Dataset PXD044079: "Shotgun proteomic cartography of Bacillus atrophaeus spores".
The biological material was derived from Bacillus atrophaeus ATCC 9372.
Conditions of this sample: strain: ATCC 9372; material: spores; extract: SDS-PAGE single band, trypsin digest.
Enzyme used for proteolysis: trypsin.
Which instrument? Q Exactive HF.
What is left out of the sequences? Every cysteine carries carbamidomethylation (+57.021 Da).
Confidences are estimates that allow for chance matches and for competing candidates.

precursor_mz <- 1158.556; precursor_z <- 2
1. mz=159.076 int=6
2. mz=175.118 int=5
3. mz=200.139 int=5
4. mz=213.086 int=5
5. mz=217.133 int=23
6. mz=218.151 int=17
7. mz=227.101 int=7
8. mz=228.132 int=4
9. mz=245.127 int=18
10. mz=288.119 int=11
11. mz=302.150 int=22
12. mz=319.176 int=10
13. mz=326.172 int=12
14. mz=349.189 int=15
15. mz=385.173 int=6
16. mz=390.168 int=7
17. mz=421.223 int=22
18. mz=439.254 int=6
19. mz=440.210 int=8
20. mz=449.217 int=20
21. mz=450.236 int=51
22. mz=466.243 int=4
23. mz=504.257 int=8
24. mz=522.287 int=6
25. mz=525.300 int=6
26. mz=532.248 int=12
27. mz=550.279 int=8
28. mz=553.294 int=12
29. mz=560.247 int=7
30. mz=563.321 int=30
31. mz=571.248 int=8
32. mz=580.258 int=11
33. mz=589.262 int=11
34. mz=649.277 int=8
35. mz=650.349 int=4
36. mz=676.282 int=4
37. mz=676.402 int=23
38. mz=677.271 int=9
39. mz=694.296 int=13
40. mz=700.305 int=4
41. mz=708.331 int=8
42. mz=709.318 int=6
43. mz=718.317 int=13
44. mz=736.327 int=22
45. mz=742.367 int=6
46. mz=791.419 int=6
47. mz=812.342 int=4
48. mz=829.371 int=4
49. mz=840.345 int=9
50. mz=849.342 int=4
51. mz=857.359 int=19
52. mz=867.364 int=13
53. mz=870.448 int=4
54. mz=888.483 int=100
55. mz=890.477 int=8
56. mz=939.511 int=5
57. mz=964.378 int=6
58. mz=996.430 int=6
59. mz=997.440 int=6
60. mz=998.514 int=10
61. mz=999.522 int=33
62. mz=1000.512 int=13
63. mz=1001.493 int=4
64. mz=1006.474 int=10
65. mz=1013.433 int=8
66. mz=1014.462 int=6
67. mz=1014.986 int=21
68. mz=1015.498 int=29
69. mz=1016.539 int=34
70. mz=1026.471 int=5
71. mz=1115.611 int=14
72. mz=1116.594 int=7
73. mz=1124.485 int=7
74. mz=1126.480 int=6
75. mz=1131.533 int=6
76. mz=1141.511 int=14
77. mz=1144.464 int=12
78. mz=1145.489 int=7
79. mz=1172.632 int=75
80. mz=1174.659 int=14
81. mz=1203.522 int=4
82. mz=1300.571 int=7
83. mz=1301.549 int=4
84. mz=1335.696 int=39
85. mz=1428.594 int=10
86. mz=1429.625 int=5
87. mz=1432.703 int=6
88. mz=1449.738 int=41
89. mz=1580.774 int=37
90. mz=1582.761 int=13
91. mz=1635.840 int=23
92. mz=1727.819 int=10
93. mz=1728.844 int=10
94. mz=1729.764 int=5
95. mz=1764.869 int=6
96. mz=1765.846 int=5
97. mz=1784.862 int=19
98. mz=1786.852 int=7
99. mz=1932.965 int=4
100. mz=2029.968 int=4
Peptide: TGEPFGFMNYGVQPDIITMAK - high
Modifications: none | Molecular formula: C105H158N24O31S2 | Matched intensity: 65% | Bond coverage: 18 of 20 | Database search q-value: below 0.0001 | Species: Bacillus atrophaeus | Observed mass: 2315.097 Da | Order taken from the database: T1-G2, A20-K21
Explained peaks: {"b_2": 159.076, "y_2-H2O": 200.139, "internal PD": 213.086, "internal PF-CO": 217.133, "y_2": 218.151, "internal EP": 227.101, "internal VQ": 228.132, "internal PF": 245.127, "b_3": 288.119, "internal PFG": 302.150, "internal PDI": 326.172, "y_3": 349.189, "b_4": 385.173, "internal PDII": 439.254, "internal VQPD": 440.210, "internal PFGF": 449.217, "y_4": 450.236, "y_5": 563.321, "b_6-H2O": 571.248, "internal PFGFM": 580.258, "b_6": 589.262, "y_6": 676.402, "internal PFGFMN": 694.296, "a_7": 708.331, "b_7-H2O": 718.317, "b_7": 736.327, "y_7": 791.419, "b_8": 867.364, "y_8": 888.483, "b_9-NH3": 964.378, "y_9-NH3": 999.522, "y_18-NH3^2+": 1006.474, "y_18^2+": 1014.986, "y_9": 1016.539, "y_10": 1115.611, "b_10": 1144.464, "y_11": 1172.632, "b_12": 1300.571, "y_12": 1335.696, "y_13-NH3": 1432.703, "y_13": 1449.738, "y_14": 1580.774, "y_16": 1784.862}